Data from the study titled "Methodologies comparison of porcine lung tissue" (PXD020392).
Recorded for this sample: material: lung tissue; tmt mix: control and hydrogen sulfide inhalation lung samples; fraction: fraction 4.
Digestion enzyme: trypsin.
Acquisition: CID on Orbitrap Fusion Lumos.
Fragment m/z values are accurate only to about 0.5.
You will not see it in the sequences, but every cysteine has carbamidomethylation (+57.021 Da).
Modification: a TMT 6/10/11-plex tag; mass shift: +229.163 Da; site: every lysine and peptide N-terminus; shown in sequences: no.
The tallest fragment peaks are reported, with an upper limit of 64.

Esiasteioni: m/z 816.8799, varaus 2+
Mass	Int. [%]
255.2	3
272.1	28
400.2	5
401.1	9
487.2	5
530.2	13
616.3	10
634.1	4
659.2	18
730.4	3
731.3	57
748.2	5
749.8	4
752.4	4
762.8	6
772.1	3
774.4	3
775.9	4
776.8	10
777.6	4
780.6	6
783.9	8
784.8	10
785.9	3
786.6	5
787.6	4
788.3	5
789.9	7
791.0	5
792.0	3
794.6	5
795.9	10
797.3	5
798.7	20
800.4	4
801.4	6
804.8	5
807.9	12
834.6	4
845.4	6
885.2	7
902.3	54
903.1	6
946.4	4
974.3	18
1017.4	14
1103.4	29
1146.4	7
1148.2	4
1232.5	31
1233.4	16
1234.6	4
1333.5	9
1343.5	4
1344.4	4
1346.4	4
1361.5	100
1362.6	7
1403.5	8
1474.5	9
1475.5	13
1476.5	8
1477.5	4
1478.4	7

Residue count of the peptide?
Residues: 12.

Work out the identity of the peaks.
272.1: y2 +PR | 401.1: y3 +E | 530.2: y4 +E | 659.2: y5 +E | 788.3: y6 +E | 902.3: y7 +N | 1017.4: y8 +D | 1146.4: y9 +E | 1233.4: y10 +S | 1346.4: y11 +L | 400.2: b2 +GL | 487.2: b3 +S | 616.3: b4 +E | 731.3: b5 +D | 845.4: b6 +N | 974.3: b7 +E | 1103.4: b8 +E | 1232.5: b9 +E | 1361.5: b10 +E | 885.2: y7-NH3 | 1343.5: b10-H2O | 946.4: a7 | 1333.5: a10 | 807.9: p-H2O(2+) | 903.1: y7 iso1 | 1234.6: y10 iso1 | 1362.6: b10 iso1

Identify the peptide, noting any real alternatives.
1. GLSEDNEEEEPR (99%)

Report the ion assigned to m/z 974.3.
For m/z 974.3, the assignment is b7: the first 7 residues (GLSEDNE), charge 1+.

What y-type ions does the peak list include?
y2, y3, y4, y5, y6, y7, y8, y9, y10 and y11.

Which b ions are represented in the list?
b2, b3, b4, b5, b6, b7, b8, b9 and b10.